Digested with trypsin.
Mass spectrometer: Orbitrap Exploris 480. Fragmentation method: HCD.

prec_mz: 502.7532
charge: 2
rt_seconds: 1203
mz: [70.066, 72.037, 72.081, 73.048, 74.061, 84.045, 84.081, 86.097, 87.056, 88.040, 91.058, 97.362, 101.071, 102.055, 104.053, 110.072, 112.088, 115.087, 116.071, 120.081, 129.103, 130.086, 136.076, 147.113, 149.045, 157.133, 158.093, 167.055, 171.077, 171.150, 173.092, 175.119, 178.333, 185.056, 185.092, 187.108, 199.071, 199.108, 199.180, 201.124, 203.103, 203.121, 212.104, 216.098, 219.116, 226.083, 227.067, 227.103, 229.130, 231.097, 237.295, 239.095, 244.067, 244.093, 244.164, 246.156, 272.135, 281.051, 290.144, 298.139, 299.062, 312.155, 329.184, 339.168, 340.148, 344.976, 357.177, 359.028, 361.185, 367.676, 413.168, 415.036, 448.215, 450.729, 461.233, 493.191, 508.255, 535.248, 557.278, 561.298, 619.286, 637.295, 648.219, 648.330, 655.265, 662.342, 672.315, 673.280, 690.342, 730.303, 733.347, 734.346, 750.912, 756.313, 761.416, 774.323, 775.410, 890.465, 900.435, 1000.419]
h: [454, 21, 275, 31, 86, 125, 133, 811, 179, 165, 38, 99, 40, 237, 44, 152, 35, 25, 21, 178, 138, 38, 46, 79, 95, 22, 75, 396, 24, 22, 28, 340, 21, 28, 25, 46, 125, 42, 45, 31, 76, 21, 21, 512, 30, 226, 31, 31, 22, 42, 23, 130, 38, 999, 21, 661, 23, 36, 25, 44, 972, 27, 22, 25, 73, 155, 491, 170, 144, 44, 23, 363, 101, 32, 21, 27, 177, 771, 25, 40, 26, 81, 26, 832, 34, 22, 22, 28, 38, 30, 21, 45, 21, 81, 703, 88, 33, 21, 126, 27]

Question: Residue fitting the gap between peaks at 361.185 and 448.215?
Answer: gap=87.030; residue=serine (S); residue mass=87.032

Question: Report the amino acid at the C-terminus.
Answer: It is arginine (R).

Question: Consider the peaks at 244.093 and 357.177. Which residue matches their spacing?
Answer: The gap equals 113.084 and corresponds to leucine or isoleucine (L/I), which has a residue mass of 113.084.

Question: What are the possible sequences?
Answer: NELISSDAR
Est. probability: 0.99
Close rivals: none found

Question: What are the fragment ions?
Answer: 244.093 [b2+] | 648.330 [y6+] | 86.097 [L/I immonium] | 535.248 [y5+] | 761.416 [y7+] | 246.156 [y2+] | 216.098 [a2+] | 357.177 [b3+] | 175.119 [y1+] | 102.055 [E immonium] | 226.083 [b2-H2O+] | 87.056 [a1+] | 88.040 [D immonium] | 361.185 [y3+] | 84.045 [E-H2O immonium] | 448.215 [y4+] | 158.093 [y1-NH3+] | 340.148 [b3-NH3+] | 112.088 [R-NH3 immonium] | 227.067 [b2-NH3+] | 201.124 [IS internal] | 339.168 [b3-H2O+] | 229.130 [y2-NH3+] | 329.184 [a3+] | 890.465 [y8+]